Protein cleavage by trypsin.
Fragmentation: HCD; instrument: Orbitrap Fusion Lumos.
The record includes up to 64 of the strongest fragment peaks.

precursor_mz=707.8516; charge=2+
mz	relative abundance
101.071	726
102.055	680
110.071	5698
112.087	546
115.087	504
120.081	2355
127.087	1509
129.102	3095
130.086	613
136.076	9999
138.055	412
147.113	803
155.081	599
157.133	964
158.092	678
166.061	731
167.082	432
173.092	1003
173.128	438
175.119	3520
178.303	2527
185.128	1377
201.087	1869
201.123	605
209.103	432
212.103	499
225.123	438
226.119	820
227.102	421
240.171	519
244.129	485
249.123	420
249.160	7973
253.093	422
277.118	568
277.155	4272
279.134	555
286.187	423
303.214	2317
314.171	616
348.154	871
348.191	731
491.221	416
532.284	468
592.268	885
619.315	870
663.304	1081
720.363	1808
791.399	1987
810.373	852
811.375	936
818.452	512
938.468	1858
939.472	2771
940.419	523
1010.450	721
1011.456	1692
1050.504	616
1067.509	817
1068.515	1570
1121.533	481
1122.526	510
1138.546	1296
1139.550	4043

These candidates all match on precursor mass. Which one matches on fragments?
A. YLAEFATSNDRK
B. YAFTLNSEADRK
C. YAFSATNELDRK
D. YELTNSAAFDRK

A, peptide YLAEFATSNDRK.

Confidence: near certain
Marked peaks: imm(E) = 102.055 | imm(R-NH3) = 112.087 | imm(F) = 120.081 | y(1)-H2O = 129.102 | y(1)-NH3 = 130.086 | imm(Y) = 136.076 | y(1) = 147.113 | internal AT-H2O = 155.081 | internal LA-CO = 157.133 | internal AT = 173.092 | internal LA = 185.128 | internal AE = 201.087 | internal EF-CO = 249.123 | a(2) = 249.160 | internal EF = 277.118 | b(2) = 277.155 | y(2)-NH3 = 286.187 | y(2) = 303.214 | internal LAE = 314.171 | internal AEF = 348.154 | b(3) = 348.191 | y(4) = 532.284 | y(5) = 619.315 | y(6) = 720.363 | y(7) = 791.399 | y(8) = 938.468 | y(9) = 1067.509 | y(10) = 1138.546